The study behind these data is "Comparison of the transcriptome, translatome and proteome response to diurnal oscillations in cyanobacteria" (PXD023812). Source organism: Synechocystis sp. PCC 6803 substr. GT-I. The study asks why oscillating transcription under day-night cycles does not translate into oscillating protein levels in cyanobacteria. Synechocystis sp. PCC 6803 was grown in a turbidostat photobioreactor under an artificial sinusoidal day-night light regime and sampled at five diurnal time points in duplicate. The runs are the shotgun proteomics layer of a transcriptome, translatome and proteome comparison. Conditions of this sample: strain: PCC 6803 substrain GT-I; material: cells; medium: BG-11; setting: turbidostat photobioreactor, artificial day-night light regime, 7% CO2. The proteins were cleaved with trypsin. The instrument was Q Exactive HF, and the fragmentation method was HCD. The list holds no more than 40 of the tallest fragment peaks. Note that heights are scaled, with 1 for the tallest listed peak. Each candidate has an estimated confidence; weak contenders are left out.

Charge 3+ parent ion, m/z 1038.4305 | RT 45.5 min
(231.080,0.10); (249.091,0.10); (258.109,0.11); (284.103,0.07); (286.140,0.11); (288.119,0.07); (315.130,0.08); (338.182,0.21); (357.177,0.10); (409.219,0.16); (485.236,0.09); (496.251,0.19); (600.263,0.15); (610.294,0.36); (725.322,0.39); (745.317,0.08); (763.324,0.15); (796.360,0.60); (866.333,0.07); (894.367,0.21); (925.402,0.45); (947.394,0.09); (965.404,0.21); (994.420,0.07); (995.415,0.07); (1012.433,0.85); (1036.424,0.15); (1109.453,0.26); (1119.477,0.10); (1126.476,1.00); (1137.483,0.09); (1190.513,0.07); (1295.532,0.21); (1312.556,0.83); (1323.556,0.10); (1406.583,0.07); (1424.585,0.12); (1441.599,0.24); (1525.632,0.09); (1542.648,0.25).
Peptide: VGEAGADYMAATADTM[Oxidation]TEWNSEADNSAYR (confidence 99%)
Precursor mass error: +1.1 ppm
Share of listed intensity explained: 95%
Source protein: Ssl2245 protein (ssl2245, P73489)
Neutral mass: 3112.270 Da
Residues whose order the peaks leave open: V1-E3, G5-A6, A11-T12, A13-D14, T15-M16, Y28-R29
Peaks accounted for:
ion	m/z
internal-TM[Oxidation]-H2O	231.080
internal-TM[Oxidation]	249.091
internal-GEA	258.109
b3	286.140
internal-TAD	288.119
internal-GEAG	315.130
y2	338.182
b4	357.177
y3	409.219
b6	485.236
y4	496.251
b7	600.263
y5	610.294
y6	725.322
b8-H2O	745.317
b8	763.324
y7	796.360
b9	894.367
y8	925.402
b10-H2O	947.394
b10	965.404
y9-H2O	994.420
y9-NH3	995.415
y9	1012.433
y10-NH3	1109.453
b12-H2O	1119.477
y10	1126.476
b12	1137.483
b13-H2O	1190.513
y11-NH3	1295.532
y11	1312.556
b14	1323.556
b15-H2O	1406.583
y12	1441.599
y13-NH3	1525.632
y13	1542.648